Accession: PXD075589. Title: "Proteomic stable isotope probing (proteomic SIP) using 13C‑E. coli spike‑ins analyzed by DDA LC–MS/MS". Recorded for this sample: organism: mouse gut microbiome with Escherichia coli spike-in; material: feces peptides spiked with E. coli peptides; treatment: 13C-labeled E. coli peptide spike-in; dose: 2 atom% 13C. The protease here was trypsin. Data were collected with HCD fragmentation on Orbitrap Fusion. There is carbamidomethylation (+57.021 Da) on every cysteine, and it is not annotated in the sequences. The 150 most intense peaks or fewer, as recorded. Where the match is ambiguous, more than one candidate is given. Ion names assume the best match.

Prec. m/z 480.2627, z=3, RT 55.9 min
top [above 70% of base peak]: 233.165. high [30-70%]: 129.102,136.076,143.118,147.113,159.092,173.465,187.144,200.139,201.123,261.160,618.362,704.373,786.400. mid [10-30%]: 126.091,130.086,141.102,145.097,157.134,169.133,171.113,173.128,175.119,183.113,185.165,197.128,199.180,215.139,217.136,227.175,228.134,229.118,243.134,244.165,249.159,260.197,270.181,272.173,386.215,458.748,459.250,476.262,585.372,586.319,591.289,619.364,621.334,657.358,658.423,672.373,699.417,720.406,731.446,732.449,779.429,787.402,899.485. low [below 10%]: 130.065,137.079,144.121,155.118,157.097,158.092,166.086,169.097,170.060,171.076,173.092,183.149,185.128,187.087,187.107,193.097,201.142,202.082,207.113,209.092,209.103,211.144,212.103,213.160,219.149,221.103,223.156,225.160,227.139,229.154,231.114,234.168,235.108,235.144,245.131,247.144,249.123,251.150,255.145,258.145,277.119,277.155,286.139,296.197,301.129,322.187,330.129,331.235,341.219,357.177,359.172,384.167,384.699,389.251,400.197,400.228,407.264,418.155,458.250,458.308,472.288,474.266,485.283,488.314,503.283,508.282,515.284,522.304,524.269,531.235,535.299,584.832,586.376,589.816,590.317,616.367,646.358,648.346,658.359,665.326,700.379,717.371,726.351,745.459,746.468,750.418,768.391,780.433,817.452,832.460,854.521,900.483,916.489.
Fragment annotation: [(147.113, "y1+"), (503.283, "y5+"), (616.367, "y6+"), (779.429, "y7+"), (916.489, "y8+"), (458.748, "y8++"), (508.282, "y9++"), (589.816, "y10++"), (646.358, "y11++"), (261.160, "b2+"), (129.102, "y1-H2O+"), (130.086, "y1-NH3+"), (229.154, "y2-NH3+"), (233.165, "a2+"), (136.076, "immonium Y"), (137.079, "immonium Y isotope"), (234.168, "a2+ isotope"), (459.250, "y8++ isotope"), (590.317, "y10++ isotope"), (780.433, "y7+ isotope")]
Match: FLYVHYLGEAVK (secure, 99%)
Molecular formula: C71H103N15O17; Error: +0.4 ppm; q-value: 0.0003; Neutral mass: 1437.766 Da